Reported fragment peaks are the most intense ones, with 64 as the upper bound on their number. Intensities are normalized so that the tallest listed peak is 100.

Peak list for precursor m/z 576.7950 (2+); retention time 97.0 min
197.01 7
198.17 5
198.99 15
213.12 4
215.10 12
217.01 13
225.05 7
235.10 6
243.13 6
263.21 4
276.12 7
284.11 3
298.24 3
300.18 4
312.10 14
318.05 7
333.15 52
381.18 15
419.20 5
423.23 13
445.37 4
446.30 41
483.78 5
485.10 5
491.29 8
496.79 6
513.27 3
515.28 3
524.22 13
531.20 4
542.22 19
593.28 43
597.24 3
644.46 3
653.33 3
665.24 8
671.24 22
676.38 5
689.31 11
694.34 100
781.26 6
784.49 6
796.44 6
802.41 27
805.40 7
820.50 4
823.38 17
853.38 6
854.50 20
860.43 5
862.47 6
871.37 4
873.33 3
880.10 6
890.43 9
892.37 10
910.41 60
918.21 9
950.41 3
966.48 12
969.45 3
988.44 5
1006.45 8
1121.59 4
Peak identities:
694.34  y6
910.41  y8
333.15  y3
593.28  y5
446.30  y4
802.41  b7-H2O
542.22  b5-H2O
823.38  y7
312.10  b3-H2O
215.10  a2
689.31  b6-H2O
892.37  y8-H2O
276.12  y2
805.40  y7-H2O
225.05  b2-H2O
243.13  b2
676.38  y6-H2O
988.44  b9-H2O
820.50  b7
First choice: EISETFLGEK, very high
Modified residues: none
Chemical formula: C51H81N11O19
Precursor mass error: +3.8 ppm
Intensity explained: 59%
Backbone bonds with an ion: 7 of 9
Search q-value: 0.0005
Neutral mass: 1151.575 Da

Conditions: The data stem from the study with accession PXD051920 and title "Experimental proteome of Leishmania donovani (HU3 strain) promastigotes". Origin (species): Leishmania donovani. Conditions of this sample: strain: HU3; material: promastigote cells; time: mid-logarithmic growth phase; medium: RPMI with 10% fetal bovine serum and hemin. Proteins were digested with trypsin. Instrument for these spectra: LTQ Orbitrap Velos. Fragment tolerance: 0.5 m/z.